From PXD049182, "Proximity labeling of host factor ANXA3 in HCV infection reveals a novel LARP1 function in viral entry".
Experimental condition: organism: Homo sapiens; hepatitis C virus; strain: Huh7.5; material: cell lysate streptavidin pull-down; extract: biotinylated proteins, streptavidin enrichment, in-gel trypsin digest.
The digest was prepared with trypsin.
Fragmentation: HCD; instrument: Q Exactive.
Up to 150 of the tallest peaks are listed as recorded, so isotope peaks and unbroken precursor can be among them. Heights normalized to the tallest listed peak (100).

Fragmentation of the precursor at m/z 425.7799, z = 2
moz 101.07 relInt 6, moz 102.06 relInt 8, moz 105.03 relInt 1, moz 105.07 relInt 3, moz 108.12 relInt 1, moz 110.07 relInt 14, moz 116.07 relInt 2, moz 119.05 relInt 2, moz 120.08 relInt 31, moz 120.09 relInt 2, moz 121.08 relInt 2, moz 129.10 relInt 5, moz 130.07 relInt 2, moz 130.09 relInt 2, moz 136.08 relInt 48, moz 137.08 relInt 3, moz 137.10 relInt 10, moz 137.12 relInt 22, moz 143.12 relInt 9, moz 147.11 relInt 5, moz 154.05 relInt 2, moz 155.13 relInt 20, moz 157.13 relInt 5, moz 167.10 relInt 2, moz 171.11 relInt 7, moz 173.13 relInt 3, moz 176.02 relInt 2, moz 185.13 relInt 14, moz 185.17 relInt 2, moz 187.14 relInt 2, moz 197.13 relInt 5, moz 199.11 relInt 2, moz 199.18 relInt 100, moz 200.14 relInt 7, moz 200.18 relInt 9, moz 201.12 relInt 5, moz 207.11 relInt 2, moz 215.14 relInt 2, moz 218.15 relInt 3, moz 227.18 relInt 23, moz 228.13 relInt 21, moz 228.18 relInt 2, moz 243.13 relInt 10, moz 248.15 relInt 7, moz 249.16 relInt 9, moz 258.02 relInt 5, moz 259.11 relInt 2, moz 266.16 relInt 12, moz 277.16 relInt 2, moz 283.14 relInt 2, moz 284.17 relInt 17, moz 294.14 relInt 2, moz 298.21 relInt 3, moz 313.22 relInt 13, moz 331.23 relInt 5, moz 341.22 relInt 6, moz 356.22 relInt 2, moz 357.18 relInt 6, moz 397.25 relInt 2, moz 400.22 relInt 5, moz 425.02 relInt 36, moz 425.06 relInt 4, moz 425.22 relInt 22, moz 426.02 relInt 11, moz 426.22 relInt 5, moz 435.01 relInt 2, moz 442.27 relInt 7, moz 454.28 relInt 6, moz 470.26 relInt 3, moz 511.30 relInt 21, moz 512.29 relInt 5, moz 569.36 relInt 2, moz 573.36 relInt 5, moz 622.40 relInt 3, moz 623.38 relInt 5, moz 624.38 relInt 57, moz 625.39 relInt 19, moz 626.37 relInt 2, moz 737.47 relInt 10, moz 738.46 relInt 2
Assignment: LILGGLEK(+8.01)
Confidence in the match: firm, 99%
Elemental formula: C33[13C]6H71N7[15N]2O11
Calculated monoisotopic mass: 849.5415 Da
Share of listed intensity explained: 52%
Cleavages seen: 7 of 7
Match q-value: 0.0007
Source protein: Microsomal triglyceride transfer protein large subunit (MTTP, P55157)
Location: 456-463
Precursor neutral mass: 849.545 Da
Order taken from the database: none
Fragment matches: imm. E (102.06); y1-18 (137.12); internal LG-28 (143.12); y1 (155.13); internal LG (171.11); a2 (199.18); a2+i (200.18); internal LE-28 (215.14); b2 (227.18); internal LGG (228.13); b2+i (228.18); internal LE (243.13); y2-18 (266.16); y2 (284.17); internal ILGG (341.22); internal GGLE (357.18); y3 (397.25); y4 (454.28); y5 (511.30); y5+i (512.29); y6 (624.38); y6+i (625.39); y7 (737.47)